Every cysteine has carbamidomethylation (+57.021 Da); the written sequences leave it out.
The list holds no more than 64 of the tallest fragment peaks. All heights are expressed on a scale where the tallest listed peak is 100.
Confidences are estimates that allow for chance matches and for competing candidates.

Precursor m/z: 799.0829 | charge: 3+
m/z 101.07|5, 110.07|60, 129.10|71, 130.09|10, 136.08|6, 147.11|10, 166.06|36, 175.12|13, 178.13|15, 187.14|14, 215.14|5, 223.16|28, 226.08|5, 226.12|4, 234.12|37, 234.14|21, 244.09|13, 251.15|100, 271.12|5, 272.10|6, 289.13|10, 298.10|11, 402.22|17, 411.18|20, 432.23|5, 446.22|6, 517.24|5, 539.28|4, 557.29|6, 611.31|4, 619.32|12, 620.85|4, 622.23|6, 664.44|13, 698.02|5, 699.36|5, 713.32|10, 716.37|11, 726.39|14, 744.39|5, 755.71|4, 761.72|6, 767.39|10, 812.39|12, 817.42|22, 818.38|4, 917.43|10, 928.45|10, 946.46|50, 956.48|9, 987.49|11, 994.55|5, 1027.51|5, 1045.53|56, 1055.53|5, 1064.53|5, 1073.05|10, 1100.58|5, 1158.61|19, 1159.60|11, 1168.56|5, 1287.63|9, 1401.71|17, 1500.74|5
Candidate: LHCKIDKVNEIVETNRPDSK
Est. probability: 0.99
Could also be: none close
PTMs: only the fixed ones
Molecular formula: C101H171N31O34S
Theoretical neutral mass: 2394.2325 Da
Precursor error: -2.4 ppm
Bonds covered: 13 of 19
From protein: 26S proteasome non-ATPase regulatory subunit 6 (PSMD6, Q15008)
Taxon: Homo sapiens
Neutral mass: 2394.227 Da
Fragment annotation:
  110.07 imm H
  129.10 y1-H2O
  130.09 y1-NH3
  147.11 y1
  223.16 a2
  226.08 internal NE-H2O
  234.14 y2
  244.09 internal NE
  251.15 b2
  289.13 internal CK
  298.10 internal HC
  402.22 internal CKI
  411.18 b3
  446.22 y4
  517.24 internal CKID
  539.28 b4
  619.32 b10²⁺
  716.37 y6
  767.39 b6
  817.42 y7
  928.45 y8-H2O
  946.46 y8
  994.55 b8
  1027.51 y9-H2O
  1045.53 y9
  1064.53 y18-NH3²⁺
  1073.05 y18²⁺
  1158.61 y10
  1401.71 y12

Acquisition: Sample species: Homo sapiens. Conditions of this sample: material: peripheral blood mononuclear cells; treatment: inflammatory stimulation; extract: cytoplasmic protein fraction; method: Q Exactive, shotgun LC-MS/MS. Enzyme: trypsin. These are HCD spectra.